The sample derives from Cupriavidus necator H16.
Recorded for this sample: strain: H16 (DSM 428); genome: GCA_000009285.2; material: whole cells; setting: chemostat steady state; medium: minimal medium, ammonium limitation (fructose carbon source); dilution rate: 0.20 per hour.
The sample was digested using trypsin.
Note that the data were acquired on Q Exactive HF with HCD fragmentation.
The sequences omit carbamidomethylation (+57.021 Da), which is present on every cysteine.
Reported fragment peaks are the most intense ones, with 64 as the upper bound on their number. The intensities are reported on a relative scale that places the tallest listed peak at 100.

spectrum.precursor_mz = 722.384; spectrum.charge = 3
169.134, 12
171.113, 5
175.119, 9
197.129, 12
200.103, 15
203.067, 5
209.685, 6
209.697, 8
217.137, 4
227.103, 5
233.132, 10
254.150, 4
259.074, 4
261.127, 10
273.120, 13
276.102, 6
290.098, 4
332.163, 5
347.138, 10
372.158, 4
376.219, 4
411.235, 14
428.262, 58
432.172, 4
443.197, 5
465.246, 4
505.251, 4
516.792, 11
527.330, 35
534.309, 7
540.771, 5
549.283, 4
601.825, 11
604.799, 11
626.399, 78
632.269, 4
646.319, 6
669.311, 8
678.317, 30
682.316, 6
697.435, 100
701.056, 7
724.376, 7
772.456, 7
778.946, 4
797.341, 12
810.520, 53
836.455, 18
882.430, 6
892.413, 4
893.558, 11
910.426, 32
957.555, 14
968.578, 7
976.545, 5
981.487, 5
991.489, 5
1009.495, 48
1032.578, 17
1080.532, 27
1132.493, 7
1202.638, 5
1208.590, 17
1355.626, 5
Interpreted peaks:
y7	697.435
y6	626.399
y4	428.262
y8	810.520
b10	1009.495
y5	527.330
b9	910.426
b13 2+	678.317
b11	1080.532
b12	1208.590
internal AQ	200.103
y4-NH3	411.235
y9	957.555
b8	797.341
internal VP-CO	169.134
internal VP	197.129
b12 2+	604.799
y9-CH4SO	893.558
internal AQM(ox)	347.138
internal M(ox)L-CO	233.132
internal M(ox)L	261.127
y1	175.119
b13-H2O 2+	669.311
parent-CH4SO 3+	701.056
internal QM(ox)	276.102
b7	682.316
a9	882.430
b13	1355.626
b11 2+	540.771
b2	203.067
internal M(ox)LA	332.163
b10-H2O	991.489
internal VA	171.113
internal VPG	254.150
b9-H2O	892.413
internal HDLV	465.246
b5	432.172
b10 2+	505.251
b3	290.098
Peptide: SDSAALHDLVAQM(ox)LAVVPGVR
Probability: 99%
Modified residues: oxidation on M13; Elemental formula: C93H157N27O30S; Explained intensity: 80%; Bond coverage: 15 of 20; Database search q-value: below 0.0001; Precursor neutral mass: 2164.130 Da; Order not fixed by the main ion series: S1-D2, L6-H7, P18-V20